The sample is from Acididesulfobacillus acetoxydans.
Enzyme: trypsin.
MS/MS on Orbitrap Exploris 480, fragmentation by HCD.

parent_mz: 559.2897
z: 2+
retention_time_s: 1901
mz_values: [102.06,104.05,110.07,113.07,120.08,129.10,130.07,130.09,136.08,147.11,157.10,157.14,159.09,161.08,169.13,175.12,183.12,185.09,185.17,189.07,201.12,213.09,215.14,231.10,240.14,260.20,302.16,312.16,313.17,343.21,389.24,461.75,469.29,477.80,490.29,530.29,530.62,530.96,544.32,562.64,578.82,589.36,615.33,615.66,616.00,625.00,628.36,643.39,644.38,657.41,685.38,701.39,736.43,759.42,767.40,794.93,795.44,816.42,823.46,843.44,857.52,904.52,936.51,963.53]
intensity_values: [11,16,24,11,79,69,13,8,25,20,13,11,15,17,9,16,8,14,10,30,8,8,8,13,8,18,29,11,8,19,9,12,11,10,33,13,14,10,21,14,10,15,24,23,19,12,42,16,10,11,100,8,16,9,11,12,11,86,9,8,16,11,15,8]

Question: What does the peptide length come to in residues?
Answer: The peptide has 10 residues.

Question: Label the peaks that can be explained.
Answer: 175.12 y(1) +R, 628.36 y(5), 685.38 y(6) +G, 816.42 y(7) +M, 189.07 b(2) +GM, 302.16 b(3) +I, 161.08 a(2), 104.05 M immonium, 159.09 W immonium

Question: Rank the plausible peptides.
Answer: GMIMGPGLWR
Confidence: very strong, 99%
Further peaks fit a co-eluting peptide: PDKKTPKLDELEHGPWPSFVTEIK (5+, m/z 559.10): 147.11 y(1), 213.09 b(2), 260.20 y(2), 389.24 y(3), 490.29 y(4), 589.36 y(5), 736.43 y(6), 823.46 y(7)